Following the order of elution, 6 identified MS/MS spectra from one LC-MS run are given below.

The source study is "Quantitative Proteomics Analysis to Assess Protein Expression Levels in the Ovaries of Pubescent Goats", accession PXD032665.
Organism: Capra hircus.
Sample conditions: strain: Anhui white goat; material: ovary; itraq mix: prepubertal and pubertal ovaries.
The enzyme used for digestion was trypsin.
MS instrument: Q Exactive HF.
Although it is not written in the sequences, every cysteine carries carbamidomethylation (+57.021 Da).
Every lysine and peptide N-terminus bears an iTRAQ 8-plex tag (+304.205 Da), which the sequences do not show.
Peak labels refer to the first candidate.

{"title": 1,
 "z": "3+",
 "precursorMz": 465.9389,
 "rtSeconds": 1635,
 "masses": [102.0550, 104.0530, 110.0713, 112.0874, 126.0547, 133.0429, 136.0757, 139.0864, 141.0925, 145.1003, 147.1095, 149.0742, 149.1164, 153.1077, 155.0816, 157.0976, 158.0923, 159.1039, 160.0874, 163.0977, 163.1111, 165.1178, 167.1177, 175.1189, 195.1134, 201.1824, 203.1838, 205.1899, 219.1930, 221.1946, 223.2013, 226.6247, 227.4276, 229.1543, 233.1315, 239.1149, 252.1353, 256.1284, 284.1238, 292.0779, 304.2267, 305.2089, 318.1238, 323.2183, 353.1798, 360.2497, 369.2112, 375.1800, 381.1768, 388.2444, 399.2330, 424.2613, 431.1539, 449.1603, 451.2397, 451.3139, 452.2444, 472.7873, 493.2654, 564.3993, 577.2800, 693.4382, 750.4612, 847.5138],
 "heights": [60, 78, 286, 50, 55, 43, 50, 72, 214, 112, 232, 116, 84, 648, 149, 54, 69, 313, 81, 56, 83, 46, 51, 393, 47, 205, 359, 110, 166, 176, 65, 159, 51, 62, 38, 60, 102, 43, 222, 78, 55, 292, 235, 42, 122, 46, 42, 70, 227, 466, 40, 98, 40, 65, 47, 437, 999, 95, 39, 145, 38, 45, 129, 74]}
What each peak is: 452.24 is b1 | 451.31 is y1 | 305.21 is whole tag | 381.18 is PPGE internal | 284.12 is PGE internal | 564.40 is y2 | 750.46 is y4 | 424.26 is y5^2+ | 472.79 is y6^2+ | 104.05 is imm(M) | 847.51 is y5 | 102.06 is imm(E) | 693.44 is y3
First choice: M(ox)PPGEIK, 99%
Mods: oxidation on M1
Measured neutral mass: 1394.795 Da

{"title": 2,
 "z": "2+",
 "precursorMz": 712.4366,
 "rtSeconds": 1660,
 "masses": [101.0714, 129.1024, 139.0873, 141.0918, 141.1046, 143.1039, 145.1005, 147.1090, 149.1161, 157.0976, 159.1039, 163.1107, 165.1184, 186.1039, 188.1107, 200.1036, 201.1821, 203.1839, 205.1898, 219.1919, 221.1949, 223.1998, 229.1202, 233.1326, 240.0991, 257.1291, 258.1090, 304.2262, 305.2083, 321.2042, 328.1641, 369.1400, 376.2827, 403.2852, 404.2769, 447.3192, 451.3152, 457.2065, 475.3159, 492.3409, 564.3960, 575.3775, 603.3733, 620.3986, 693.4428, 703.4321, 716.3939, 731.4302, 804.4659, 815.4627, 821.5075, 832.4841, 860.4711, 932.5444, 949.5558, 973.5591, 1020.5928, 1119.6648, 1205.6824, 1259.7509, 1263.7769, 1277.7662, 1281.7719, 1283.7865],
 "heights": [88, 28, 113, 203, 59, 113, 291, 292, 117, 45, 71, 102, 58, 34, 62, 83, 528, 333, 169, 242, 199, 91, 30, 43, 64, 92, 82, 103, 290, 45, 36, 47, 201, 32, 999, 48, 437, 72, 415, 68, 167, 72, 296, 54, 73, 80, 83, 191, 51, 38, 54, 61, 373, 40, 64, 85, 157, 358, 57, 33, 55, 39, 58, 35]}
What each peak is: 404.28 is b1 | 451.32 is y1 | 475.32 is b2 | 860.47 is b5 | 603.37 is b3 | 305.21 is whole tag | 376.28 is a1 | 731.43 is b4 | 564.40 is y2 | 1020.59 is y6 | 101.07 is imm(Q) | 973.56 is b6 | 200.10 is AQ internal | 258.11 is QE internal | 703.43 is precursor-18^2+ | 693.44 is y3 | 575.38 is a3 | 949.56 is y5 | 804.47 is y4-17 | 447.32 is a2
First choice: VAQQEIK, 99%
Mods: only the fixed ones
Protein's organism: Capra hircus
Measured neutral mass: 1422.859 Da

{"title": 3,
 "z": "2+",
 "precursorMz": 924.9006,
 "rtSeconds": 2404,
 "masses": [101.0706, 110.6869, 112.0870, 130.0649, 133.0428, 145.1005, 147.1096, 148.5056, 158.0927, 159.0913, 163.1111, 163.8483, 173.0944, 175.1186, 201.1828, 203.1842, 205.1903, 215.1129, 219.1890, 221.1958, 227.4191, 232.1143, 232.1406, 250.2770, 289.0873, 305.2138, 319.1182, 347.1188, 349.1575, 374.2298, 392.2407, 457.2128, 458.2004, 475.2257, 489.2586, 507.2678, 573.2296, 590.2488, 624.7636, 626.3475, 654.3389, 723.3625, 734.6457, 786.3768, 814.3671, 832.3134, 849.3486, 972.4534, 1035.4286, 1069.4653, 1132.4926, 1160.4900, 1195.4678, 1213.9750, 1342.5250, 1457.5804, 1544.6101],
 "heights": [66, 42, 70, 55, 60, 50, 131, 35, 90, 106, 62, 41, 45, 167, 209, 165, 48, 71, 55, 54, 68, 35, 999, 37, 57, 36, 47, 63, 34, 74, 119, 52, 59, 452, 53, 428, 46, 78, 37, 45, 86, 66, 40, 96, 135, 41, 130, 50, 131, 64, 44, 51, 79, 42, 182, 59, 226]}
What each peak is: 232.14 is y2 | 475.23 is y4 | 507.27 is b2 | 1342.53 is y10 | 175.12 is y1 | 814.37 is b4 | 1035.43 is y8 | 849.35 is y7 | 392.24 is b1 | 159.09 is imm(W) | 786.38 is a4 | 158.09 is y1-17 | 654.34 is b3 | 1195.47 is y9 | 590.25 is y5 | 215.11 is y2-17 | 112.09 is imm(R-17) | 101.07 is imm(Q) | 347.12 is CW internal | 133.04 is imm(C(cam)) | 458.20 is y4-17 | 489.26 is b2-18 | 457.21 is y4-18 | 1160.49 is b6 | 573.23 is y5-17 | 626.35 is a3 | 832.31 is y7-17 | 305.21 is whole tag
First choice: SDFCWCVDQDGR, 99%
Mods: only the fixed ones
Measured neutral mass: 1847.787 Da

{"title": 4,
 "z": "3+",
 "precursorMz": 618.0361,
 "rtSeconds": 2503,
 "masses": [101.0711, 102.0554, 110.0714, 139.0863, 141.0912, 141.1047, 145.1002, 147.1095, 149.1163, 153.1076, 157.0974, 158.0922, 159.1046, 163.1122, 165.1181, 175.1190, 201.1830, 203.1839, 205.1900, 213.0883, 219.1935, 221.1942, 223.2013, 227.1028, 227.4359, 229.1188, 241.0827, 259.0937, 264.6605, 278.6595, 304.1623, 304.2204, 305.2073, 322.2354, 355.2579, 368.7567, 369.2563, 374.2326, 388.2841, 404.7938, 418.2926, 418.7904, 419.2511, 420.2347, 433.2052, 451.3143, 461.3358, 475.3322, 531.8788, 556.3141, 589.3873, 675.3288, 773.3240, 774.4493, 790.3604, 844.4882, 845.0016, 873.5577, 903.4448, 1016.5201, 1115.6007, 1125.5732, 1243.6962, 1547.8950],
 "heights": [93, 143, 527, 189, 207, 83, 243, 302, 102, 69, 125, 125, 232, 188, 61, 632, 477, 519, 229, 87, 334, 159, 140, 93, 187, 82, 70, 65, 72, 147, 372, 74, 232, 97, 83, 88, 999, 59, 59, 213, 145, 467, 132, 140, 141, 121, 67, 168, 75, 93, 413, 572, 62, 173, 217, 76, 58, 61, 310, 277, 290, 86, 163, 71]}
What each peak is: 369.26 is b1^2+ | 175.12 is y1 | 675.33 is y5 | 418.79 is b2^2+ | 589.39 is b5^2+ | 304.16 is y2 | 903.44 is y7 | 1115.60 is y9 | 1016.52 is y8 | 790.36 is y6 | 475.33 is b3^2+ | 102.06 is imm(E) | 433.21 is y3 | 158.09 is y1-17 | 229.12 is LD internal | 531.88 is b4^2+ | 241.08 is EE-18 internal | 259.09 is EE internal | 773.32 is y6-17
First choice: KVILDLEEER, 99%
Mods: only the fixed ones
Measured neutral mass: 1851.086 Da

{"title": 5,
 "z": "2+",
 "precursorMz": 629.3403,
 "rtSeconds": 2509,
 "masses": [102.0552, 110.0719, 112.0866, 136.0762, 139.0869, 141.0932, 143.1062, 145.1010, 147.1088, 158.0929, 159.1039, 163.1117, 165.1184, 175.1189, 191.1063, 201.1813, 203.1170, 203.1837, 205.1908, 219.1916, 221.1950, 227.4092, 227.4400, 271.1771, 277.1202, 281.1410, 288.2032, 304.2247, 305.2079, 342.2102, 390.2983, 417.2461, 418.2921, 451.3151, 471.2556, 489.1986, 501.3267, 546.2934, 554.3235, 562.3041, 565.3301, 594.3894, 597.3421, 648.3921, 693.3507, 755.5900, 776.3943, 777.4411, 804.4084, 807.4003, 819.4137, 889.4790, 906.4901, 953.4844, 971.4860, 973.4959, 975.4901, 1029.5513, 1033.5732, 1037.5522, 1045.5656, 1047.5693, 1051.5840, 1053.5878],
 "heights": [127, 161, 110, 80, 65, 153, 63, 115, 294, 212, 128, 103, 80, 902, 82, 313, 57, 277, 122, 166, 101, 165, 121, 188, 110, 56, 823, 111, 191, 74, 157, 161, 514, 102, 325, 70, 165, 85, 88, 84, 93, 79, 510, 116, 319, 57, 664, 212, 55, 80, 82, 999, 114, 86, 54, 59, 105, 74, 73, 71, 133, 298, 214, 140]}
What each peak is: 175.12 is y1 | 288.20 is y2 | 776.39 is y6-64 | 418.29 is b1 | 597.34 is precursor-64^2+ | 693.35 is y5 | 158.09 is y1-17 | 777.44 is b4-64 | 271.18 is y2-17 | 417.25 is y3 | 390.30 is a1 | 102.06 is imm(E) | 906.49 is b5-64 | 112.09 is imm(R-17) | 565.33 is b2 | 546.29 is y4
First choice: LM(ox)FEELR, 99%
Mods: oxidation on M2
Measured neutral mass: 1256.666 Da

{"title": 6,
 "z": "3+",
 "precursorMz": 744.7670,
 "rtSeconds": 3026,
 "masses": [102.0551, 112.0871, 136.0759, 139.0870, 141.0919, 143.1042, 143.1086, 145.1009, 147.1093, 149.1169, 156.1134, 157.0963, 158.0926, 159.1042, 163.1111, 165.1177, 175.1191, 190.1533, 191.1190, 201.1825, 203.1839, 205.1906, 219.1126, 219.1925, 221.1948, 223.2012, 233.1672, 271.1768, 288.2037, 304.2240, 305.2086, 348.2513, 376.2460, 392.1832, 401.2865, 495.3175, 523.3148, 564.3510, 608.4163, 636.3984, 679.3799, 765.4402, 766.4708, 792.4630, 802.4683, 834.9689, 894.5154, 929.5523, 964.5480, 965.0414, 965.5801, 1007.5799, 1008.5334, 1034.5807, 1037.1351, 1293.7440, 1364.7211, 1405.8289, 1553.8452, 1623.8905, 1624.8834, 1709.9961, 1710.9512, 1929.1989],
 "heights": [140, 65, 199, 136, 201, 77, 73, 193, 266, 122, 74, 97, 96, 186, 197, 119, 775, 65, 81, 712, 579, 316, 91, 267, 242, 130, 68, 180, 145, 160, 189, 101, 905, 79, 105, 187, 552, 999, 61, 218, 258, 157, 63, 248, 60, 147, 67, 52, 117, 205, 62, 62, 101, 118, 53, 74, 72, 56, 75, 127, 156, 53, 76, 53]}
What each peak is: 564.35 is y4 | 376.25 is b1 | 175.12 is y1 | 523.31 is b2 | 679.38 is y5 | 792.46 is y6 | 636.40 is b3 | 965.04 is b11-17^2+ isotope | 136.08 is imm(Y) | 495.32 is a2 | 271.18 is y2-17 | 765.44 is b4 | 834.97 is b9^2+ | 288.20 is y2 | 102.06 is imm(E) | 964.55 is b11-17^2+ | 401.29 is y3 | 348.25 is a1 | 1008.53 is b6 | 158.09 is y1-17 | 392.18 is LDY internal | 112.09 is imm(R-17) | 608.42 is a3 | 1710.00 is y11
First choice: AFLEENKLDYIIR, 99%
Mods: only the fixed ones
Measured neutral mass: 2231.279 Da